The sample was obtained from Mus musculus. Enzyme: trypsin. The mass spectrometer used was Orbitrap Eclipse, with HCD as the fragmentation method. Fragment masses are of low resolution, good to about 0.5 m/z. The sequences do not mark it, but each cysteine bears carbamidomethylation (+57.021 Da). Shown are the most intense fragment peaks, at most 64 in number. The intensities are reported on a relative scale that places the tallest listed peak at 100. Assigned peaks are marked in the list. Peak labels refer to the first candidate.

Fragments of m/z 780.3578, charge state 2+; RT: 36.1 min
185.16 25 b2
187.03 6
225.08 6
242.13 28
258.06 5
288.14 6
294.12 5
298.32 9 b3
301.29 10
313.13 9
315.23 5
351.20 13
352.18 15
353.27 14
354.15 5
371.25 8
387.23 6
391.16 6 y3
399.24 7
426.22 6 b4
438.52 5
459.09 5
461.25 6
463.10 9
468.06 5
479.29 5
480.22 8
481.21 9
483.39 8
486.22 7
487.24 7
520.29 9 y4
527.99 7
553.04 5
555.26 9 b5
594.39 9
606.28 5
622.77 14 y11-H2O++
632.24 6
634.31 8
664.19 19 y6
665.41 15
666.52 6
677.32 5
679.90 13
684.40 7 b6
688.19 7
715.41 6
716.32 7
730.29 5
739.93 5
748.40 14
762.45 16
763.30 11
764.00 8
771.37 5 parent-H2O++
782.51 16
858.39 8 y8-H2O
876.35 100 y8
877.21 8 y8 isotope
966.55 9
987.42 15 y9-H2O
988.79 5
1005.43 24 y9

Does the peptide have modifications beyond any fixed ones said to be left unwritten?
No.

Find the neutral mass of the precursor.
M = (m/z − 1.00728) × 2 = 1558.701 Da.

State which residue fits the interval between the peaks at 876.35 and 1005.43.
The observed gap, 129.08, agrees with the residue mass of glutamate (E), 129.04.

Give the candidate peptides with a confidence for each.
LALQEEPDGSEEDK
Confidence: 0.99
Other contenders: nothing close

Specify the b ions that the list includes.
b2, b3, b4, b5 and b6.